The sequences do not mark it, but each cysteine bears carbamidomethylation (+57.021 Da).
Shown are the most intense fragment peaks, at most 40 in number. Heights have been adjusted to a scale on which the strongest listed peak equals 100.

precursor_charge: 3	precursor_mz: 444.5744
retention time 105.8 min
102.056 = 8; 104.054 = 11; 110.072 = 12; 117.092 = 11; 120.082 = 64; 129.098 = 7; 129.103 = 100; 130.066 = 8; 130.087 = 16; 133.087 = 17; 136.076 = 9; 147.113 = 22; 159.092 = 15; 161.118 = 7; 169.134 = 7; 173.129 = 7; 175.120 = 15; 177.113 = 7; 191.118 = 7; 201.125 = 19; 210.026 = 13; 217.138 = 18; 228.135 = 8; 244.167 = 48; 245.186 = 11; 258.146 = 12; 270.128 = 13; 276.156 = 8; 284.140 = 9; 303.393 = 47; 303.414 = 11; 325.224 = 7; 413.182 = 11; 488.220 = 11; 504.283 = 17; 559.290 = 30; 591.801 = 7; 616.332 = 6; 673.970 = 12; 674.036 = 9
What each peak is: 147.11 (y1) | 244.17 (y2) | 504.28 (y4) | 488.22 (b4) | 129.10 (y1-H2O) | 130.09 (y1-NH3) | 217.14 (a2) | 102.06 (imm E) | 104.05 (imm M) | 136.08 (imm Y)
Top hit: IMENLNLPYPK (prob. 90%)
Formula: C61H98N14O17S
Calculated monoisotopic mass: 1330.6955 Da
Error: +4.4 ppm
Share of listed intensity explained: 38%
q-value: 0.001
Protein's organism: Drosophila melanogaster
Measured neutral mass: 1330.701 Da
Stretches of unproven order: I1-N4, L5-L7, P8-Y9

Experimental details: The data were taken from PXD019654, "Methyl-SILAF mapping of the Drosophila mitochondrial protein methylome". The material is from Drosophila melanogaster. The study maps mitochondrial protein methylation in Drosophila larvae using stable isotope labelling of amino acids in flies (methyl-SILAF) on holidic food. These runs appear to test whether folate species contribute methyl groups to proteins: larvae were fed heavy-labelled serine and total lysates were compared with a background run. The peptides result from digestion with trypsin. Ions fragmented via HCD.